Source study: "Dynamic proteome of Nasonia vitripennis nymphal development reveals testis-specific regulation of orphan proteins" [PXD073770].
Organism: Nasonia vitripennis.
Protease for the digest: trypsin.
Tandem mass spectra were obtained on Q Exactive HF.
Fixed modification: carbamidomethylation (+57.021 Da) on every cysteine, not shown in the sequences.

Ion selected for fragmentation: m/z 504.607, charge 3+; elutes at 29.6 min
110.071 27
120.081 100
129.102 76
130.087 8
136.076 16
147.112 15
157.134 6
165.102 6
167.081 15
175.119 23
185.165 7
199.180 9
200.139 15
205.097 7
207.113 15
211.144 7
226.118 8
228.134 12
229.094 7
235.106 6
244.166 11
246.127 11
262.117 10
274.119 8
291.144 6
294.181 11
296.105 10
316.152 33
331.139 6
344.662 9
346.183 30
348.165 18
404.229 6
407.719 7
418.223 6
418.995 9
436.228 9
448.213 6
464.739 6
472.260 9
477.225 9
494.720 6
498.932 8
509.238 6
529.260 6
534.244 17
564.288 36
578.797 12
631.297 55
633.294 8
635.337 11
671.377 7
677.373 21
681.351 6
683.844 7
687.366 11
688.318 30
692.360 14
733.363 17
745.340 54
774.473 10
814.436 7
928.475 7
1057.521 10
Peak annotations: 110.071 -> Imm-H, 120.081 -> Imm-F, 175.119 -> y1, 226.118 -> b2-NH3, 407.719 -> y6(2+), 418.223 -> b7(2+), 436.228 -> y3, 464.739 -> y7(2+), 498.932 -> precursor-NH3(3+), 529.260 -> y8(2+), 564.288 -> y4, 578.797 -> y9(2+), 635.337 -> y10(2+), 677.373 -> y5, 681.351 -> b6-NH3, 683.844 -> y11-NH3(2+), 692.360 -> y11(2+), 814.436 -> y6, 928.475 -> y7, 1057.521 -> y8
Potential peptides:
1. KNLVENHIQNFR, 99%
Modifications: none
Share of listed intensity explained: 34%
Backbone bonds with an ion: 10 of 11
Source protein: Dolichyl-diphosphooligosaccharide--protein glycosyltransferase subunit 1 (100116460, A0A7M7J4Z7)
Position in protein: 409-420
Protein's organism: Nasonia vitripennis
Residues the ladder does not order: N10-F11